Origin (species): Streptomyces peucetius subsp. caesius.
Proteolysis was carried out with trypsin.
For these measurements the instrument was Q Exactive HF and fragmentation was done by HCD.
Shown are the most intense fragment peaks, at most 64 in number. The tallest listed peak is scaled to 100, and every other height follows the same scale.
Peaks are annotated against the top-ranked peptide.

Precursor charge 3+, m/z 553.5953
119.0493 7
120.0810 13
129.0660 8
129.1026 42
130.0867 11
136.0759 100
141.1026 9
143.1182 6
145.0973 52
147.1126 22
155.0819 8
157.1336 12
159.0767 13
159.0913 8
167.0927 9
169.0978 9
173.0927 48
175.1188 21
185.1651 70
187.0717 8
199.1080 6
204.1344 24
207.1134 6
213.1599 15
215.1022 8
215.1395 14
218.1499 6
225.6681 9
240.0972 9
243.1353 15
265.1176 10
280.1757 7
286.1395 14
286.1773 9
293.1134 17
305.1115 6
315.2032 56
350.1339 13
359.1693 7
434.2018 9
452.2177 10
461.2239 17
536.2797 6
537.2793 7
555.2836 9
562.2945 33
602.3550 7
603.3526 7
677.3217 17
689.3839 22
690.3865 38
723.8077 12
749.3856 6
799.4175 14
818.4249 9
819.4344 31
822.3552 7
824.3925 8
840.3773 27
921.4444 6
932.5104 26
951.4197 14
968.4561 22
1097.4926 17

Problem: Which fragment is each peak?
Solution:
y1-H2O 129.1026
y1-NH3 130.0867
Y immonium 136.0759
y1 147.1126
a2 185.1651
y2 204.1344
b2 213.1599
int. VDA 286.1395
int. DAY 350.1339
int. DSR 359.1693
b5 562.2945
y6 677.3217
y12++ 723.8077
y7 840.3773
y8-NH3 951.4197
y8 968.4561
b9 1097.4926

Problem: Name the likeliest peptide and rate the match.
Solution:
1) IVDAYEQYDSRN(+0.98)GK (confidence 98%)

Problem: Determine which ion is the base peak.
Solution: You are looking at Y immonium at m/z 136.0759, which corresponds to the immonium ion of tyrosine.